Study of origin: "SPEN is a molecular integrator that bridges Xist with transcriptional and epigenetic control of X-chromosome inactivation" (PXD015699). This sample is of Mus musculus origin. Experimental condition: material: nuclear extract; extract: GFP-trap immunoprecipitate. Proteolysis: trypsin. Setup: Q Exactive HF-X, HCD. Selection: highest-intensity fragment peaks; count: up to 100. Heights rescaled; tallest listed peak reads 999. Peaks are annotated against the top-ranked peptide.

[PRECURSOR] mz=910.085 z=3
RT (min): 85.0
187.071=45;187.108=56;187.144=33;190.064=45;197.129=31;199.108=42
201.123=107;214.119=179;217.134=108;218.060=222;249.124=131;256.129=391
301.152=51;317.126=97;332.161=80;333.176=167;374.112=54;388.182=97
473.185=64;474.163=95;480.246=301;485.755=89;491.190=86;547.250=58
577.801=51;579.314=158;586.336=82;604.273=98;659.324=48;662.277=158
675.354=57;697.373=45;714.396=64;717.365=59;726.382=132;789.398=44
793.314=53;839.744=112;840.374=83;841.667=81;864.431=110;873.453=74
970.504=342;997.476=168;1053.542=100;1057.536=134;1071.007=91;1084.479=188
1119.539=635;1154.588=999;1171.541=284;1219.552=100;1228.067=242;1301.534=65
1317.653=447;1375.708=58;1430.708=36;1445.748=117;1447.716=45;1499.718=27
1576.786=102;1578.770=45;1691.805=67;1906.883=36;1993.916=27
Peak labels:
m/z 333.176: y3
m/z 480.246: y4
m/z 579.314: y5
m/z 726.382: y6
m/z 873.453: y7
m/z 970.504: y8
m/z 485.755: y8^2
m/z 1057.536: y9
m/z 1154.588: y10
m/z 577.801: y10^2
m/z 1317.653: y11
m/z 659.324: y11^2
m/z 1445.748: y12
m/z 1576.786: y13
m/z 1691.805: y14
m/z 997.476: y17^2
m/z 1071.007: y18^2
m/z 1119.539: y19^2
m/z 1228.067: y21^2
m/z 388.182: b4
m/z 491.190: b5
m/z 1219.552: y21-NH3^2
m/z 256.129: b3-H2O
m/z 473.185: b5-H2O
m/z 474.163: b5-NH3
m/z 187.071: internal GE
m/z 187.108: internal SV
m/z 190.064: internal NC-CO
m/z 214.119: internal VN
m/z 218.060: internal NC
m/z 301.152: internal SVN
m/z 317.126: internal VNC
m/z 332.161: internal PFS
m/z 547.250: internal PFSSQ
m/z 662.277: internal PFSSQD
m/z 675.354: internal PSPFFV
ID: SSVNCPFSSQDMKYPSPFFVFGEK (prob. 99%)
Mods: none
Chemical formula: C125H178N28O37S2
Monoisotopic mass: 2727.2349 Da
Explained intensity: 74%
Bond coverage: 17 of 23
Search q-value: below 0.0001
Protein: ATP-dependent RNA helicase A (Dhx9, O70133)
Protein positions: 1027-1050
Observed mass: 2727.233 Da
Order not shown by the fragments: S1-V3, S8-Q10, G22-K24